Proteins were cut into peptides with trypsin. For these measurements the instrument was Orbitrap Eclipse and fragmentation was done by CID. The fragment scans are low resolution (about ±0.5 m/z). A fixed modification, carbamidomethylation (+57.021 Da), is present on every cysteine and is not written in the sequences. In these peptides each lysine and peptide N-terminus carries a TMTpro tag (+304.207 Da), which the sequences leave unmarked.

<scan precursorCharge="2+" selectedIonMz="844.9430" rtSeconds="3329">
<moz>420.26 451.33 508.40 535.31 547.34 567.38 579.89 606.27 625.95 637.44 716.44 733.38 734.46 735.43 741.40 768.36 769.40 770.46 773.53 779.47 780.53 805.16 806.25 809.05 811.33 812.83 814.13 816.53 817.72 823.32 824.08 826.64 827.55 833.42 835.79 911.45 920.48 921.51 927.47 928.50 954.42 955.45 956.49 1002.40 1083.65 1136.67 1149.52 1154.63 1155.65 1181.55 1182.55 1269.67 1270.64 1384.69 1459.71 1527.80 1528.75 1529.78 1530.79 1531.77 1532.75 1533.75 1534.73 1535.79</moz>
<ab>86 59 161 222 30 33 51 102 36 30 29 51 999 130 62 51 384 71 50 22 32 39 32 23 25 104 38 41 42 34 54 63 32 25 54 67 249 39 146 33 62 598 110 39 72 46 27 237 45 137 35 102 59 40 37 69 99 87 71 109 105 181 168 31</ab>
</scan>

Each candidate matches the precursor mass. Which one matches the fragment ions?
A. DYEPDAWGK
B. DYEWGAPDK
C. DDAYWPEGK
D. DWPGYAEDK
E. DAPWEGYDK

C fits best. Match counts for b and y ions: 6 for A, 5 for B, 14 for C, 5 for D and 3 for E.

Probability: 0.99
Fragment annotation:
ion	m/z
b1	420.26
y1	451.33
y2	508.40
b2	535.31
b3	606.27
y3	637.44
y4-H2O	716.44
y4	734.46
y4 13C	735.43
a4	741.40
b4	769.40
b4 13C	770.46
y5	920.48
y5 13C	921.51
a5	927.47
b5	955.45
b5 13C	956.49
y6	1083.65
y7-H2O	1136.67
y7	1154.63
y7 13C	1155.65
b7	1181.55
b7 13C	1182.55
y8	1269.67
y8 13C	1270.64